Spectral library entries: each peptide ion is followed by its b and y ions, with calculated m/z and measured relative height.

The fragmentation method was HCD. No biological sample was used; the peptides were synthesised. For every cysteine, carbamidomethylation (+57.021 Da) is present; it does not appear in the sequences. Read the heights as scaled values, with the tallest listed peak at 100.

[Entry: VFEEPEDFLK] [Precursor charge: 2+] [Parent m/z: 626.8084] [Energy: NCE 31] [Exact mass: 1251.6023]
                 mz  relative abundance          assignment
            748.388               100.0                  y6
           1006.473                81.9                  y8
            247.144                48.6                  b2
            877.430                31.9                  y7
           1153.541                19.7                  y9
            374.697                15.3                y6++
            376.187                14.3                  b3
            407.265                11.1                  y3
            522.292                10.1                  y4
            602.282                 8.2                  b5
            147.113                 7.5                  y1
            577.274                 5.4                y9++
            260.197                 4.1                  y2
            505.229                 3.7                  b4
            651.335                 1.6                  y5
            731.325                 1.2                  b6

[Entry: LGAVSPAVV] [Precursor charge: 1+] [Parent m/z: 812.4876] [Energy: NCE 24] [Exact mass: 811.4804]
                 mz  relative abundance          assignment
            385.245               100.0                  y4
            695.409                71.4                  b8
            472.277                34.3                  y5
            596.340                28.3                  b7
            428.250                13.7                  b5
            525.303                 5.9                  b6
            571.345                 3.2                  y6
            341.218                 2.6                  b4
            217.155                 2.4                  y2
            642.382                 1.9                  y7
            242.150                 1.4                  b3
            699.404                 0.8                  y8
            171.113                 0.6                  b2
            288.192                 0.5                  y3

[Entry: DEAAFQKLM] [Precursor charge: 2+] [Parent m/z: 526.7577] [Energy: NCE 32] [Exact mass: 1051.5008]
                 mz  relative abundance          assignment
            245.077               100.0                  b2
            316.114                47.0                  b3
            391.237                25.4                  y3
            150.058                21.8                  y1
            387.151                17.0                  b4
            666.364                16.6                  y5
            263.142                13.0                  y2
            808.439                12.0                  y7
            737.401                11.8                  y6
            519.296                10.2                  y4
            903.457                 6.9                  b8
            534.219                 4.9                  b5
            333.686                 4.6                y5++
            662.278                 3.1                  b6
            790.373                 0.7                  b7

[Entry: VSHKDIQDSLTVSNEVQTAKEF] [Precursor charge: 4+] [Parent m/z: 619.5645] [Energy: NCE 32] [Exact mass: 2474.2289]
                 mz  relative abundance          assignment
            166.086               100.0                  y1
            612.815                82.1               b11++
            723.367                72.2                  y6
            595.309                68.6                  y5
            827.408                46.6               b15++
            423.224                40.3                  y3
            494.261                34.0                  y4
            562.291                33.0               b10++
            662.349                32.7               b12++
            762.886                24.0               b14++
            505.749                22.4                b9++
            822.436                17.3                  y7
            705.865                16.9               b13++
           1123.574                16.8                 b10
           1224.622                15.2                 b11
            680.373                15.1                  b6
            808.431                14.6                  b7
           1010.490                12.1                  b9
            551.941                11.6              b15+++
            567.289                11.2                  b5
            923.458                10.7                  b8
            187.108                10.5                  b2
            462.233                 9.7                b8++
            452.262                 8.6                  b4
            270.149                 7.0               b7+++
            324.167                 6.9                  b3
            362.187                 6.3                y6++
            295.129                 6.0                  y2

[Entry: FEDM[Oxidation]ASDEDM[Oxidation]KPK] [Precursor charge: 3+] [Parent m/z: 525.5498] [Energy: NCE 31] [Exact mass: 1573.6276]
                 mz  relative abundance          assignment
            649.766               100.0               y11++
            714.287                53.0               y12++
            277.118                43.7                  b2
            244.166                34.2                  y2
            634.323                24.1                  y5
            965.424                22.6                  y8
            592.252                20.5               y10++
           1036.462                18.7                  y9
            518.734                18.0                y9++
            878.392                17.6                  y7
            763.365                15.8                  y6
            539.181                15.8                  b4
            260.152                14.4                y4++
            483.216                13.3                y8++
            439.700                10.2                y7++
            610.218                 9.3                  b5
            147.113                 8.9                  y1
            392.145                 8.3                  b3
            372.261                 7.3                  y3
            382.186                 6.9                y6++
            812.277                 6.2                  b7
            317.665                 4.7                y5++
            697.250                 3.7                  b6
           1056.346                 3.5                  b9